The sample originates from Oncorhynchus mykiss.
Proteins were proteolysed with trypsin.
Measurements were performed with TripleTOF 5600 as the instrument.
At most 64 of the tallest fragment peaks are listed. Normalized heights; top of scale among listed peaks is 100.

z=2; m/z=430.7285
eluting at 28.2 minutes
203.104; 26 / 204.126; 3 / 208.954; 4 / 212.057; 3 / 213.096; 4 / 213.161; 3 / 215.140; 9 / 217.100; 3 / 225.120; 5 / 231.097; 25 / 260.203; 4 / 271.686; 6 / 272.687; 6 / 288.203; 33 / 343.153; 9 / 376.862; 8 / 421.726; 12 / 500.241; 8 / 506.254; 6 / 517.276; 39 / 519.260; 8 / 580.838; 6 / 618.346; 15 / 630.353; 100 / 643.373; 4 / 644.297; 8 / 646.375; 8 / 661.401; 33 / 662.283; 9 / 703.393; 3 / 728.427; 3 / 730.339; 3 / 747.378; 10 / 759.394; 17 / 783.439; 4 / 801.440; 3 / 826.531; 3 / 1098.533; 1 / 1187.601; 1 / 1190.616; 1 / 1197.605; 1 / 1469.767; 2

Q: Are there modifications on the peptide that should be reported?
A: Negative.

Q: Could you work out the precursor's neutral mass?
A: Applying (m/z − 1.00728) × 2 yields 859.442 Da.

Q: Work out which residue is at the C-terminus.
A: R, arginine.

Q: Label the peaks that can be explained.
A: 288.203 is y2; 517.276 is y4; 630.353 is y5; 759.394 is y6; 231.097 is b2; 500.241 is y4-NH3; 203.104 is a2; 421.726 is precursor-H2O^2

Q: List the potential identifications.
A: TEINDLR, high

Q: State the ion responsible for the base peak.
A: Assignment for m/z 630.353: y5, i.e. the last 5 residues (INDLR), charge 1+.

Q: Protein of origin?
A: Keratin, type I cytoskeletal 18 (krt18, O57607), residues 303 to 309; it is shared, with other genes numbering 10.

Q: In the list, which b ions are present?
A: b2.

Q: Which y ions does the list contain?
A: y2, y4, y5 and y6.